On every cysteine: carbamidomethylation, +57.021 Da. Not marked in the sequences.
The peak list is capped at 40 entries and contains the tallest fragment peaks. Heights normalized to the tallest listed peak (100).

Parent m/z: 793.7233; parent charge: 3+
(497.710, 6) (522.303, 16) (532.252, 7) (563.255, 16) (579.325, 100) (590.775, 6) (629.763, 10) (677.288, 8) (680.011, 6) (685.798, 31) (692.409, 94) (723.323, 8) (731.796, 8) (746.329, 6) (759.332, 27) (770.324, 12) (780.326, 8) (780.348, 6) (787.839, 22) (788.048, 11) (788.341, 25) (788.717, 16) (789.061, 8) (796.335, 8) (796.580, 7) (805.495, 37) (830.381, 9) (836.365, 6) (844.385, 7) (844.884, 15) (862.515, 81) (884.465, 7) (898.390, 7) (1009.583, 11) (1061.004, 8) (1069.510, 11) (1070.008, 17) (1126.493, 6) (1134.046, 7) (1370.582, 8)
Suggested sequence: IQQCTHELDMNFGLLGSLFR
Match confidence: highly likely
Formula: C104H163N29O31S2
Error: -1.3 ppm
Matched intensity: 75%
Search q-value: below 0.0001
Order not shown by the fragments: I1-Q2, Q3-D9, M10-N11, S17-R20
Peaks accounted for: y4 522.303 | b9^2 563.255 | y5 579.325 | b11-NH3^2 677.288 | b11^2 685.798 | y6 692.409 | b12^2 759.332 | b13^2 787.839 | precursor-NH3^3 788.048 | b13^2+i 788.341 | y7 805.495 | b14^2 844.385 | y8 862.515 | y9 1009.583 | y18-NH3^2 1061.004 | y18^2 1069.510 | y18^2+i 1070.008 | b11 1370.582

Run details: In terms of species, the sample is from Adineta vaga. The sample: material: whole animal soluble protein extract. The proteins had been digested by trypsin. Mass spectrometer: timsTOF Pro.